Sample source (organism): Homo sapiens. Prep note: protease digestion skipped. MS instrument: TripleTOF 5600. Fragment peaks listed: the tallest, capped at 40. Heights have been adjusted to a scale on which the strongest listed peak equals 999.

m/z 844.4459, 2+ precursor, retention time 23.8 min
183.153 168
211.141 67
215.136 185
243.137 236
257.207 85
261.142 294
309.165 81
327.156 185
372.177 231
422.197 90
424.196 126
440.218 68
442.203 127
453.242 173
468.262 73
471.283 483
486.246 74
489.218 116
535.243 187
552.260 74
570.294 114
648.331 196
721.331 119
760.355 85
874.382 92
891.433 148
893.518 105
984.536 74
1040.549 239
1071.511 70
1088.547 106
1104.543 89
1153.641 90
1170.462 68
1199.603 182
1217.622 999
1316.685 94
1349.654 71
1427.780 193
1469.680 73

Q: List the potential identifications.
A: IEEYLKDPTQPILE
Conf.: 0.99

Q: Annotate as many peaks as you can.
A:
a2: 215.136
b2: 243.137
y2: 261.142
b3: 372.177
y4: 471.283
b8-NH3^2+: 486.246
b4: 535.243
b5: 648.331
b7: 891.433
y9: 1040.549
y10: 1153.641
b10-H2O: 1199.603
b10: 1217.622
y11: 1316.685

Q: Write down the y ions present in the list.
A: y2, y4, y9, y10 and y11.